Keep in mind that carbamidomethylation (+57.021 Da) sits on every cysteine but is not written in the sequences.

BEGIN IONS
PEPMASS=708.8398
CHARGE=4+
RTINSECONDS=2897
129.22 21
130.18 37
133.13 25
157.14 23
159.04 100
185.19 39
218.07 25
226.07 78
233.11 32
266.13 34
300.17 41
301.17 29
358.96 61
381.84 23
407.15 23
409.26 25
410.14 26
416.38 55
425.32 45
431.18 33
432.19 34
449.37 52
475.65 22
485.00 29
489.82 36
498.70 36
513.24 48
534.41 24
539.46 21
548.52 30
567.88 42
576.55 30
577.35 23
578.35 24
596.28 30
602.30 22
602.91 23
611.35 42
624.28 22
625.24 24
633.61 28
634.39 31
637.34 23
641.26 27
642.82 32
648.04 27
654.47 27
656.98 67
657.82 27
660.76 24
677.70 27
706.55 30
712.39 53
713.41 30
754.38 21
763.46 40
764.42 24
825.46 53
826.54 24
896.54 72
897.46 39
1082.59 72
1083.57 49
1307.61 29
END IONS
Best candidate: EMLHNHSFVGCVNPQWALAQHQTK (confidence 99%)
Modifications: only the fixed ones | Theoretical neutral mass: 2831.3384 Da | Precursor error: -2.9 ppm | Intensity explained: 44% | Backbone bonds with an ion: 14 of 23 | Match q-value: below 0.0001 | From protein: DNA mismatch repair protein Mlh1 (MLH1, P40692) | Residues: 523-546 | Observed mass: 2831.330 Da | Stretches of unproven order: E1-N5, G10-C11, P14-Q15, H21-K24
Assigned peaks: imm W (159.04), a2 (233.11), b6(2+) (381.84), b7(2+) (425.32), b8(2+) (498.70), y4 (513.24), b9(2+) (548.52), y5-NH3 (624.28), b5 (625.24), y5 (641.26), y11(2+) (654.47), b11(2+) (656.98), b12(2+) (706.55), y6 (712.39), y6 iso1 (713.41), b13-H2O(2+) (754.38), b13(2+) (763.46), y7 (825.46), y7 iso1 (826.54), y8 (896.54), y8 iso1 (897.46), y9 (1082.59), y9 iso1 (1083.57), y11 (1307.61)

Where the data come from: The sample is from Homo sapiens. Conditions of this sample: run type: fraction series; strain: HCCLM3; material: cultured cells; health: hepatocellular carcinoma; medium: DMEM with 10% fetal bovine serum; extract: whole-cell lysate tryptic peptides, high-pH reversed-phase fractionated; fraction: 1. The proteins underwent trypsin digestion. MS2 spectra: HCD, acquired on Q Exactive HF. The fragment scans are low resolution (about ±0.5 m/z).